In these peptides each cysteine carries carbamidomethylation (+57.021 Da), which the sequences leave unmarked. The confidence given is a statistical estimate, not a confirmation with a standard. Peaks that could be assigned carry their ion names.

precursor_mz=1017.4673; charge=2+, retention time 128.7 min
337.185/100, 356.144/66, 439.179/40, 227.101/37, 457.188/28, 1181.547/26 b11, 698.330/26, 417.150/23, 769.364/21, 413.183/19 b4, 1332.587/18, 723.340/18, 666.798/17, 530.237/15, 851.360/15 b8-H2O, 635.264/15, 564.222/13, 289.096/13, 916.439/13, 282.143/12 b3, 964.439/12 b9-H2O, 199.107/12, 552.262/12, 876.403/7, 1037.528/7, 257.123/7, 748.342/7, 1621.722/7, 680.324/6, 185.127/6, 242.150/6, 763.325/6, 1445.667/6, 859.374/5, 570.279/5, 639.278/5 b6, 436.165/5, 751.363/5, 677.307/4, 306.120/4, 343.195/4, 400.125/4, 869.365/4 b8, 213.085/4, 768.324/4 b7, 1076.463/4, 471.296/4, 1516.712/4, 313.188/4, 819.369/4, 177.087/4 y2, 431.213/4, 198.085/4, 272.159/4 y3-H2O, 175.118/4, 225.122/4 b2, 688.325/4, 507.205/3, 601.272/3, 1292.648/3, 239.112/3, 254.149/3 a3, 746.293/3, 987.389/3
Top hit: [Gln->pyro-Glu]-QIGMPEETLQAFCQQLAS (90%)
Mods: cyclisation to pyroglutamate on the N-terminus | Molecular formula: C87H136N22O30S2 | Calculated mass: 2032.9234 Da | Intensity explained: 15% | Cleavages seen: 8 of 17 | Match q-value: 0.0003 | Precursor neutral mass: 2032.920 Da

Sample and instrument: The sample was prepared from Escherichia coli. Conditions of this sample: strain: K-12; material: cell pellet; medium: M9 minimal medium with glucose. Peptides were produced with trypsin as the protease. Instrument: Q Exactive Plus (fragmentation by HCD).